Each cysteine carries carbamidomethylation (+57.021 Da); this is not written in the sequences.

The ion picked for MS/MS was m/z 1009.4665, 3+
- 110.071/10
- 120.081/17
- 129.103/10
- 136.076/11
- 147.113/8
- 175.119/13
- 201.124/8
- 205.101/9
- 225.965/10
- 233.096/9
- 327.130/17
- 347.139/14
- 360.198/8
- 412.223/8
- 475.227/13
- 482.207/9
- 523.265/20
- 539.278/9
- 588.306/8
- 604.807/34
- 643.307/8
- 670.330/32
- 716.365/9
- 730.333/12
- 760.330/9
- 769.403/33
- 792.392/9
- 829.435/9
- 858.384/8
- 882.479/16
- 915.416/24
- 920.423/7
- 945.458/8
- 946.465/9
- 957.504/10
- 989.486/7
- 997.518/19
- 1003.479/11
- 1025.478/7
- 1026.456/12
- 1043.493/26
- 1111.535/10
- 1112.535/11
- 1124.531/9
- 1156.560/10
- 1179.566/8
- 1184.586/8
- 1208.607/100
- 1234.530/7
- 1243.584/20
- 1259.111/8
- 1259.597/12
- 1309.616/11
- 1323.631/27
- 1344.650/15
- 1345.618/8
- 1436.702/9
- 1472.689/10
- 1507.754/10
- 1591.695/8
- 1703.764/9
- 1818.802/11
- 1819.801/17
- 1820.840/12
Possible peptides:
#1 MTNYGEEGTHIGSAAALDPNDIVFGQYR, probability 0.99
PTMs: none
Elemental formula: C131H196N36O45S
Theoretical neutral mass: 3025.3876 Da
Backbone bonds with an ion: 13 of 27
Observed mass: 3025.378 Da
Peptide ends: one end was not made by the enzyme
Fragment ions:
110.07  imm(H)
120.08  imm(F)
136.08  imm(Y)
175.12  y_1
205.10  a_2
233.10  b_2
327.13  int DPN
347.14  b_3
523.27  y_4
604.81  y_10(2+)
670.33  y_5
760.33  b_15(2+)
769.40  y_6
882.48  y_7
997.52  y_8
1003.48  parent-18(3+)
1208.61  y_10
1243.58  b_24-18(2+)
1259.11  y_24(2+)
1323.63  y_11
1436.70  y_12
1507.75  y_13
1703.76  b_17
1818.80  b_18
1819.80  b_18 M+1

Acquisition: Derived from Scophthalmus maximus. Experimental condition: material: liver lipid droplets; time: 48 hours post-injection; treatment: PBS injection (control). Proteolysis was carried out with trypsin. Spectra were recorded on Q Exactive HF using HCD fragmentation.